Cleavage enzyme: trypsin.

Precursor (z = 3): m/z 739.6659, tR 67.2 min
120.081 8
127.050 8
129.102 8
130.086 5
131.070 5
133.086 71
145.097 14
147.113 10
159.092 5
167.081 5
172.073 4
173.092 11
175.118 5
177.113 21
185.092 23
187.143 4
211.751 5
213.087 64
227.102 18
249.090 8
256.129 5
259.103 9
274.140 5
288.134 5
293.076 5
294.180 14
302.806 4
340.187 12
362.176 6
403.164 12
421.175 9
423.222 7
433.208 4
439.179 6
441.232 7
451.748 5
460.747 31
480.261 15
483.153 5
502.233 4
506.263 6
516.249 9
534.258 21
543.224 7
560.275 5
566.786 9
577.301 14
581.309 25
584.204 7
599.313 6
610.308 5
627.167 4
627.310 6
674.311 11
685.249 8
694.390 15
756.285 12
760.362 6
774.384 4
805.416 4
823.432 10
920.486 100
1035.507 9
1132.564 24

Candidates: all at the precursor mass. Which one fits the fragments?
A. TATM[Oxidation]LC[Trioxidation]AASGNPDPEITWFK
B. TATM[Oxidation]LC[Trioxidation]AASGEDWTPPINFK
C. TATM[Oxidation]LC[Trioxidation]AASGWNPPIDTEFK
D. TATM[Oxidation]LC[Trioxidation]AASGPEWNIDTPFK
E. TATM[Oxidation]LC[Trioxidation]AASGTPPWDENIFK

A = TATM[Oxidation]LC[Trioxidation]AASGNPDPEITWFK.

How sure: 90%
Fragment assignments:
  120.081 imm F
  129.102 y1-H2O
  130.086 y1-NH3
  145.097 a2
  147.113 y1
  159.092 imm W
  172.073 internal GN
  173.092 b2
  185.092 internal PD-CO
  213.087 internal PD
  227.102 internal PE
  249.090 internal TM[Oxidation]
  256.129 b3-H2O
  259.103 internal SGN
  274.140 b3
  288.134 internal TW
  294.180 y2
  340.187 internal PEI
  362.176 internal TM[Oxidation]L
  403.164 b4-H2O
  421.175 b4
  433.208 internal ATM[Oxidation]L
  439.179 internal PDPE
  441.232 internal PEIT
  451.748 y7-H2O^2+
  460.747 y7^2+
  480.261 y3
  506.263 a5
  516.249 b5-H2O
  534.258 b5
  566.786 y9^2+
  581.309 y4
  627.310 internal PEITW
  685.249 b6
  694.390 y5
  756.285 b7
  774.384 internal PEITWF
  805.416 y6-H2O
  823.432 y6
  920.486 y7
  1035.507 y8
  1132.564 y9